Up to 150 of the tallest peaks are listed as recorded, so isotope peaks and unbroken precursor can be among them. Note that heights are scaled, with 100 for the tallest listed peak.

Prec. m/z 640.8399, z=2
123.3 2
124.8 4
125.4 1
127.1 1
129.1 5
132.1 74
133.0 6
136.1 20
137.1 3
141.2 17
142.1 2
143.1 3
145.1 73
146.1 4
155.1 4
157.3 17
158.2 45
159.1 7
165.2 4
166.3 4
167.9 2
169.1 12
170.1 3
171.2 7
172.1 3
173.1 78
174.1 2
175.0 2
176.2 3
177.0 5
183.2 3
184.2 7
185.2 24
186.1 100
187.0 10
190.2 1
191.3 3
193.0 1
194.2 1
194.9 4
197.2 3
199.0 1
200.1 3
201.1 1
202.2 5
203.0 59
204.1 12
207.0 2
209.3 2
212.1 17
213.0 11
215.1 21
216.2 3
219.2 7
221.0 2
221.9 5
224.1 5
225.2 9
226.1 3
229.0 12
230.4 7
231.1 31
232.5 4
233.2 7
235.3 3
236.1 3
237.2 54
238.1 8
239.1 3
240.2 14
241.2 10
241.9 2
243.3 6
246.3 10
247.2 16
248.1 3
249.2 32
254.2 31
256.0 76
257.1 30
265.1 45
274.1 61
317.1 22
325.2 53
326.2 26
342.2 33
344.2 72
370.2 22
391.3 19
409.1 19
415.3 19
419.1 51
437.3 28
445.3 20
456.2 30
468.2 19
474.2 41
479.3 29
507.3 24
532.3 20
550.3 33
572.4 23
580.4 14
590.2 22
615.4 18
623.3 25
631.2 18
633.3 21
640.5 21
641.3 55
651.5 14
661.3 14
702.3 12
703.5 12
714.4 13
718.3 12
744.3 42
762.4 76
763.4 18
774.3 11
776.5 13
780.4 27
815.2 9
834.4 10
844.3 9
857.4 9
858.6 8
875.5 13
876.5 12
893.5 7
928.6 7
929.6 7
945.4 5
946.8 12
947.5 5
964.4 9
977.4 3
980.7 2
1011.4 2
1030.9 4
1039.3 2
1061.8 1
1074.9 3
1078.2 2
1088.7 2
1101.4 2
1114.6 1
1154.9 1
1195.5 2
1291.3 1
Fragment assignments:
132.1: y1 +L
203.0: y2 +A
317.1: y3 +N
173.1: b2 +TA
274.1: b3 +T
437.3: b4 +Y
550.3: b5 +I
651.5: b6 +T
780.4: b7 +E
893.5: b8 +L
964.4: b9 +A
185.2: y2-H2O
370.2: y4-H2O
714.4: y7-NH3
155.1: b2-H2O
532.3: b5-H2O
633.3: b6-H2O
762.4: b7-H2O
875.5: b8-H2O
145.1: a2
409.1: a4
623.3: a6
136.1: imm Y
763.4: b7-H2O M+1
Candidate peptides:
* TATYITELANAL | 0.99
Formula: C57H93N13O20; Error: -0.6 ppm; Matched intensity: 31%; Protein match: Aurora kinase A (AURKA, O14965); Location: 233-244; Protein's organism: Homo sapiens; Measured neutral mass: 1279.665 Da; Termini: one end was not made by the enzyme; Residues the ladder does not order: T1-A2

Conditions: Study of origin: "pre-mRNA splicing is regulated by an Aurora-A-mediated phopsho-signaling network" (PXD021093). Sample species: Homo sapiens. Protein cleavage by trypsin. What were the spectra measured on? Orbitrap Fusion. Fragment m/z values are accurate only to about 0.5.